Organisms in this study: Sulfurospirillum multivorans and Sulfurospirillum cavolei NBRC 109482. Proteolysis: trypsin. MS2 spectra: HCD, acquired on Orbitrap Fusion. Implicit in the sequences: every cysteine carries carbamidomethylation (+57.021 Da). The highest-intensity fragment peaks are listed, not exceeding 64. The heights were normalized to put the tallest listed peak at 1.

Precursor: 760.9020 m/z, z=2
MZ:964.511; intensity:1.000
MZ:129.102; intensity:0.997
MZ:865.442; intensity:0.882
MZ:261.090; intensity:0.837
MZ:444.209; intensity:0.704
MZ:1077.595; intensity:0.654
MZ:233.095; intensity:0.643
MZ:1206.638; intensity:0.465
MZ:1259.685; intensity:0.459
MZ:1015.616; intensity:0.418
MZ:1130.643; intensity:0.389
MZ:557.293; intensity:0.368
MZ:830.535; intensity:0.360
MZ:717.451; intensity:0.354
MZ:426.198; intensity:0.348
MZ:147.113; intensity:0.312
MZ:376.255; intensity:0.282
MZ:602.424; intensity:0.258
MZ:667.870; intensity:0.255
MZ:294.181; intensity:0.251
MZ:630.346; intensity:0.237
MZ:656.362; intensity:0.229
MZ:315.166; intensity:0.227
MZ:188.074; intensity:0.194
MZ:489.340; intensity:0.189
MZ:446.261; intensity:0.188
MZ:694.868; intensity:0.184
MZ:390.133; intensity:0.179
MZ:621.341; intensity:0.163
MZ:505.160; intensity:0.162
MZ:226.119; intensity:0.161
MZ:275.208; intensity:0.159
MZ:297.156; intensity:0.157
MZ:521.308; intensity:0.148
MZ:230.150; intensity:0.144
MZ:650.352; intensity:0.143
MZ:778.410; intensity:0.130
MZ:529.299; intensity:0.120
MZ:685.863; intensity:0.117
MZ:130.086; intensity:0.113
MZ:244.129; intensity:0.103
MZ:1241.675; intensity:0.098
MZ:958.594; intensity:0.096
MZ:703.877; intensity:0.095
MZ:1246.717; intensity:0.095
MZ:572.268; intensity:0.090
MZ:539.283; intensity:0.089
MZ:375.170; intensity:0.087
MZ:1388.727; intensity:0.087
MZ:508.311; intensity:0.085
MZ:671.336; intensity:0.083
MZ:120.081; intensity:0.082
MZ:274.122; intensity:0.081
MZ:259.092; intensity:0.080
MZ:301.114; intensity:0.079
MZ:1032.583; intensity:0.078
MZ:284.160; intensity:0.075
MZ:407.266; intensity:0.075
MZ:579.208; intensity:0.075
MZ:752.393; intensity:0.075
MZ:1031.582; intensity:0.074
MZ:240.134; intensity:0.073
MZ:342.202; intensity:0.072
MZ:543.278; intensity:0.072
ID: ADKEIVSQENLFK (high)
Modifications: none
Formula: C67H109N17O23
Error: +0.8 ppm
Explained intensity: 51%
Protein: Carboxy-terminal-processing protease (prc2, A0AA86DYI4)
Location: 413-425
Precursor neutral mass: 1519.789 Da
Residues the ladder does not order: A1-D2
Annotated peaks: 120.081: immonium F; 129.102: y1-H2O; 130.086: y1-NH3; 147.113: y1; 244.129: int DK; 294.181: y2; 297.156: b3-H2O; 315.166: b3; 342.202: int EIV; 407.266: y3; 426.198: b4-H2O; 444.209: b4; 521.308: y4; 529.299: a5; 539.283: b5-H2O; 557.293: b5; 650.352: y5; 656.362: b6; 667.870: y11^2+; 752.393: p-NH3^2+; 778.410: y6; 865.442: y7; 964.511: y8; 1077.595: y9; 1206.638: y10
Further peaks fit a co-eluting peptide: MEEDGQIDLLTKK, charge 2, m/z 760.39; its peaks: 261.090: b2; 275.208: y2; 376.255: y3; 390.133: b3; 489.340: y4; 505.160: b4; 602.424: y5; 717.451: y6; 830.535: y7; 958.594: y8; 1015.616: y9; 1130.643: y10; 1259.685: y11; 1388.727: y12